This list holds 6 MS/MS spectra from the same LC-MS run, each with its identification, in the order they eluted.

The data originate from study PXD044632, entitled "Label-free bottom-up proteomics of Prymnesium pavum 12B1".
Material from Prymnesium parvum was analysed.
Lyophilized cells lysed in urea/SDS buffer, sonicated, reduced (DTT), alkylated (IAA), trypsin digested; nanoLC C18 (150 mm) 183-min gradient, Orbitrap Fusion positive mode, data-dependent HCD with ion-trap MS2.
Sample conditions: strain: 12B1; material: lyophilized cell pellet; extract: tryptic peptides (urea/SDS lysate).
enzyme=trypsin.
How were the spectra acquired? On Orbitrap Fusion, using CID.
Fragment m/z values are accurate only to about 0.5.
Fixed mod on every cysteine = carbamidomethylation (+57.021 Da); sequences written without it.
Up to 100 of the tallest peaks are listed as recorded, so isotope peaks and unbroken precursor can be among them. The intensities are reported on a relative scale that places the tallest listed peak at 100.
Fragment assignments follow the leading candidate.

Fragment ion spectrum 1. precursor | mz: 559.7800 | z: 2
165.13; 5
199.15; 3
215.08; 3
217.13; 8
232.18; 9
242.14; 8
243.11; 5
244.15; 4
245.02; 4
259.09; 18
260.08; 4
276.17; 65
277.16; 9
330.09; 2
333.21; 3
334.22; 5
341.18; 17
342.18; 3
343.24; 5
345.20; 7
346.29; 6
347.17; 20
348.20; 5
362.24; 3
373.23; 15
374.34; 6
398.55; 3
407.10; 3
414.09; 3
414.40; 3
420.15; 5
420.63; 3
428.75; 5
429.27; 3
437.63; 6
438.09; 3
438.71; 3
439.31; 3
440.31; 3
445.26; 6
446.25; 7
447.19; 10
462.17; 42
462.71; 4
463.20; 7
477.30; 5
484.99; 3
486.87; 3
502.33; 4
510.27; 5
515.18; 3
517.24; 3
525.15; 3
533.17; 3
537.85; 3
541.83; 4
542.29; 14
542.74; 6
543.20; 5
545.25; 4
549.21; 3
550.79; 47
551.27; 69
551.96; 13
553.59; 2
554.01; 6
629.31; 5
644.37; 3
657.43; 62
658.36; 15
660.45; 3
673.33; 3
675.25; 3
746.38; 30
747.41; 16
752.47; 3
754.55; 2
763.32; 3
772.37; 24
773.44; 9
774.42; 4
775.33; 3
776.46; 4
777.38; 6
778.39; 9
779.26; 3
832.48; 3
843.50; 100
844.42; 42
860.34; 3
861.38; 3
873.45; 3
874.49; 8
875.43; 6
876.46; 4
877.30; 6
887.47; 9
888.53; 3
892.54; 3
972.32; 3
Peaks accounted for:
y2 +GR: 232.18
y3 +I: 345.20
y4 +T: 446.25
y6 +PN: 657.43
y7 +D: 772.37
y8 +A: 843.50
b2 +FQ: 276.17
b3 +A: 347.17
b4 +D: 462.17
b6 +PN: 673.33
b8 +TI: 887.47
y4-17: 429.27
b2-17: 259.09
b3-17: 330.09
b4-17: 445.26
b5-17 or y5-18: 542.29
p-18^2: 551.27
y6 iso1: 658.36
y7 iso1: 773.44
y8 iso1: 844.42
b8 iso1: 888.53
Potential peptides: {"FQADPNTIGR": "99%"}
Monoisotopic mass: 1117.5516 Da
Taxon: Prymnesium parvum

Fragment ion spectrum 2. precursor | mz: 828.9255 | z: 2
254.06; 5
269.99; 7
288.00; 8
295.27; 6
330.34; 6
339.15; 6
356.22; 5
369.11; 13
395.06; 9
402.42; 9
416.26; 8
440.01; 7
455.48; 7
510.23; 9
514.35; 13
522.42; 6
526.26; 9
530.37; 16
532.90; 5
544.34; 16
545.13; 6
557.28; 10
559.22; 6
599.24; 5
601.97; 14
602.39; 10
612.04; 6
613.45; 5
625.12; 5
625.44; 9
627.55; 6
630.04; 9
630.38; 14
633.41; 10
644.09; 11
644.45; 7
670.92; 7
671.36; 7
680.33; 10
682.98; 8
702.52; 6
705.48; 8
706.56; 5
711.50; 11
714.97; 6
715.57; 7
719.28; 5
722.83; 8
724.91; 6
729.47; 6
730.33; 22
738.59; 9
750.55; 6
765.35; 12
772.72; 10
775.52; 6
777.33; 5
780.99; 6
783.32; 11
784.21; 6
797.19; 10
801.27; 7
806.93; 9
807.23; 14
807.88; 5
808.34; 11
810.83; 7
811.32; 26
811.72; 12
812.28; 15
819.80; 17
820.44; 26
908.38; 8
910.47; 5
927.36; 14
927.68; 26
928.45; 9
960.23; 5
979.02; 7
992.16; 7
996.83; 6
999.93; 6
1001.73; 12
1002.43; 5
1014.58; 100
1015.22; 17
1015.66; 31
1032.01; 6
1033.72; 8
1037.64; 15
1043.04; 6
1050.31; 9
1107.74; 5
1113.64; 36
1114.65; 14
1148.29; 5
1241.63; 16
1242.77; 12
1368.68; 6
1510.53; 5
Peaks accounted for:
y3 +VRK: 402.42
y5 +AE: 602.39
y8 +PEV: 927.68
y9 +S: 1014.58
y10 +V: 1113.64
y10^2: 557.28
y11 +Q: 1241.63
b3 +(ac)-SSA: 288.00
b4 +Q: 416.26
b5 +Q: 544.34
b7 +VS: 730.33
y4-17: 514.35
y8-17: 910.47
b3-18: 269.99
b5-18: 526.26
b6-18: 625.44
p-18^2: 819.80
y10 iso1: 1114.65
y11 iso1: 1242.77
Potential peptides: {"(ac)-SSAQQVSPEVAEVRK": "99%"}
Monoisotopic mass: 1655.8479 Da
Taxon: Prymnesium parvum

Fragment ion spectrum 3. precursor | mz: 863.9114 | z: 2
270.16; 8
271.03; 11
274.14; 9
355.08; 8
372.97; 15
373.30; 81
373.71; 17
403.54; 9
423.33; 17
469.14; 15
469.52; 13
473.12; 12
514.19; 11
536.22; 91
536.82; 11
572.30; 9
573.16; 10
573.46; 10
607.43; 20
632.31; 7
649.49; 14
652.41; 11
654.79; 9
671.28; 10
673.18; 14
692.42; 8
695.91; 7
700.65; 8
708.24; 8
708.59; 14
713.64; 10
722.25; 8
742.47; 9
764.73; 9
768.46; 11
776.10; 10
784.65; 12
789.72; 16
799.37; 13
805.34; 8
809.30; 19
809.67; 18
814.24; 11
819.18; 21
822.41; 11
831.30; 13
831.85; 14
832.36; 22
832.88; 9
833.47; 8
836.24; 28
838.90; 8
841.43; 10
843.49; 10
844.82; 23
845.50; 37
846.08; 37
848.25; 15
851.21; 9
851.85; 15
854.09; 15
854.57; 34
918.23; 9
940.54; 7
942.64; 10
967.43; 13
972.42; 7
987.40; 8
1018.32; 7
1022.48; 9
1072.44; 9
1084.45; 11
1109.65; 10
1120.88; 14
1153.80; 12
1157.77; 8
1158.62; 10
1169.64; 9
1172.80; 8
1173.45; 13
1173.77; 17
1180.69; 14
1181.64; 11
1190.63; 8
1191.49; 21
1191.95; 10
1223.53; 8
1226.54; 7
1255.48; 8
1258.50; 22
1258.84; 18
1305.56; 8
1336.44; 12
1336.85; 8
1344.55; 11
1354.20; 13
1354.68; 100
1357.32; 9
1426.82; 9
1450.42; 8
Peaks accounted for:
y3 +PTR: 373.30
y4 +Y: 536.22
y5 +A: 607.43
y6 +T: 708.24
y7 +T: 809.30
y9 +TG: 967.43
y11 +MC: 1258.50
b4: 271.03
b6 +VV: 469.14
b10: 918.23
b13 +TTA: 1191.49
b14 +Y: 1354.68
y3-18: 355.08
b13-18: 1173.45
a7: 572.30
p-18^2: 854.57
Potential peptides: {"GAAAVVMCTGTTAYPTR": "99%"}
Monoisotopic mass: 1725.8178 Da
Taxon: Prymnesium parvum

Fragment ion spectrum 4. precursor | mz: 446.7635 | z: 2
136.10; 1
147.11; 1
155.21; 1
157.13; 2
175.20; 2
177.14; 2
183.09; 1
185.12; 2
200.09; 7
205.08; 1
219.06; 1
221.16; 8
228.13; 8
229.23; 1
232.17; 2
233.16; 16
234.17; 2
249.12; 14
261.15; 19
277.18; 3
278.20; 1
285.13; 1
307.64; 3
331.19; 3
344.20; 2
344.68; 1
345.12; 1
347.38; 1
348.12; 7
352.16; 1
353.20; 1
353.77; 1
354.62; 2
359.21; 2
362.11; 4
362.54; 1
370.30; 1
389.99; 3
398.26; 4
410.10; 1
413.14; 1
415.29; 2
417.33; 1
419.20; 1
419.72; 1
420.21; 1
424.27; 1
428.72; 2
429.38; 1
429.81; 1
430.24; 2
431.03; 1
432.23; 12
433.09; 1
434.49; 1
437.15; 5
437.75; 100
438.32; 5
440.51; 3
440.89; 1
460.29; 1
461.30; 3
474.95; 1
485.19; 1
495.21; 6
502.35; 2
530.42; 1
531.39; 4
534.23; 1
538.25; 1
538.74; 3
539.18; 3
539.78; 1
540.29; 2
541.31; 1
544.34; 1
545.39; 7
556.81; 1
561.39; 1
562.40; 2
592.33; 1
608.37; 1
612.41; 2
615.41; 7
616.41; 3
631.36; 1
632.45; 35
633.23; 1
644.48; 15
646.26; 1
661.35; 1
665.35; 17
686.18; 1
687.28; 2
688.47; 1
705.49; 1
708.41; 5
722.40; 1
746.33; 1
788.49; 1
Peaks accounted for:
y2 +GR: 232.17
y3 +V: 331.19
y4 +T: 432.23
y5 +V: 531.39
y6 +T: 632.45
b2 +LF: 261.15
b3 +T: 362.11
b4 +V: 461.30
b5 +T: 562.40
y6-17: 615.41
b3-18: 344.20
a2: 233.16
p-18^2: 437.75
y4 iso1: 433.09
y6-17 iso1: 616.41
Potential peptides: {"LFTVTVGR": "99%"}
Monoisotopic mass: 891.5178 Da

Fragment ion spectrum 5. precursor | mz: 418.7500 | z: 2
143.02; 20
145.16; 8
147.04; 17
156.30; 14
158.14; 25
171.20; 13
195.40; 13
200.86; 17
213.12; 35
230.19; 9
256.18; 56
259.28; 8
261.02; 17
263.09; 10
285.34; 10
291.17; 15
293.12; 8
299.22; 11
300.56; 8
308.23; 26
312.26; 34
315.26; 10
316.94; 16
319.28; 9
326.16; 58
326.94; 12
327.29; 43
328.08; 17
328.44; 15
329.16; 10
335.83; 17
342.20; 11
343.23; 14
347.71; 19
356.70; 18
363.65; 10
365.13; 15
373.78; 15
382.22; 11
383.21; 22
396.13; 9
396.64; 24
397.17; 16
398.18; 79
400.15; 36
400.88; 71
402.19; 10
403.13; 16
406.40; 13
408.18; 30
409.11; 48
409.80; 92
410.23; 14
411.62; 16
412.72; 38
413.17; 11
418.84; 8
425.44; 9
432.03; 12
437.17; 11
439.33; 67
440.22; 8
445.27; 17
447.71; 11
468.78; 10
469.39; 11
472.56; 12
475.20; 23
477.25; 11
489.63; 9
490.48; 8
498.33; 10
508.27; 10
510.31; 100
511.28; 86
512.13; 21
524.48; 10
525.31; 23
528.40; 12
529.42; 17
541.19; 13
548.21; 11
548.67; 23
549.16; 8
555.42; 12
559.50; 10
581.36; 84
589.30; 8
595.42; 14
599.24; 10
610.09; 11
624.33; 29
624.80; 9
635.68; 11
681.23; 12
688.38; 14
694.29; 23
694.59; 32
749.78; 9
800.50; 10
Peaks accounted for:
y2 +GH: 213.12
y3 +L: 326.16
y4 +I: 439.33
y5 +A: 510.31
y6 +A: 581.36
y7 +L: 694.59
b2 +AA: 143.02
b3 +L: 256.18
b5 +AA: 398.18
b7 +IL: 624.33
p-18^2: 409.80
y4 iso1: 440.22
Potential peptides: {"AALAAILGH": "99%"}
Monoisotopic mass: 835.4916 Da
Taxon: Prymnesium parvum

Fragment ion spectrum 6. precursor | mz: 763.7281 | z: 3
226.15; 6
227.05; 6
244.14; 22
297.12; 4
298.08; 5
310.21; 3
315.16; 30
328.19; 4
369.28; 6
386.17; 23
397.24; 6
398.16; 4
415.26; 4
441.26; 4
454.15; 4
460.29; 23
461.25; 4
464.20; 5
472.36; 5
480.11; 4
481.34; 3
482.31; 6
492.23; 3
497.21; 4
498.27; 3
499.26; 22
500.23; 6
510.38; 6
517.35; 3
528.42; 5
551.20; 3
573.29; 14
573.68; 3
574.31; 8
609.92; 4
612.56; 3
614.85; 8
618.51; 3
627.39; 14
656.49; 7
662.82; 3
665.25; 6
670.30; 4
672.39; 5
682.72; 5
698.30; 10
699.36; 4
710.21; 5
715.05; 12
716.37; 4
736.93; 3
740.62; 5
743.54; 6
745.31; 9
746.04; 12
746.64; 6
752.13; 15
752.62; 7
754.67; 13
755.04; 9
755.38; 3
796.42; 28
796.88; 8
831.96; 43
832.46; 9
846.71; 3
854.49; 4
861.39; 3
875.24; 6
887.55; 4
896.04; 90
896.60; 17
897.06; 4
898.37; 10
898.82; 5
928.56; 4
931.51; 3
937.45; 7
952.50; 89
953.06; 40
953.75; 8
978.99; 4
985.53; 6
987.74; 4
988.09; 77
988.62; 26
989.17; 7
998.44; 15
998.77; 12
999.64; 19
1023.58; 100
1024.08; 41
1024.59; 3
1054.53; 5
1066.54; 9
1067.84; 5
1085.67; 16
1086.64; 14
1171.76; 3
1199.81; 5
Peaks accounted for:
y5: 627.39
y10: 1171.76
y11^2 +G: 614.85
y13^2 +VT: 715.05
y14^2 +Y: 796.42
y16^2 +QA: 896.04
y17^2 +L: 952.50
y18^2 +A: 988.09
y19^2 +A: 1023.58
b2 +DQ: 244.14
b3 +A: 315.16
b4 +A: 386.17
b5 +L: 499.26
b7 +QA: 698.30
b8 +Y: 861.39
b18^2: 937.45
b3-18: 297.12
b3-17: 298.08
y15^2 or b16^2: 831.96
b5 iso1: 500.23
b7 iso1: 699.36
Potential peptides: {"DQAALQAYVTGLQTSDPNKLR": "99%"}
Monoisotopic mass: 2288.1761 Da
Taxon: Prymnesium parvum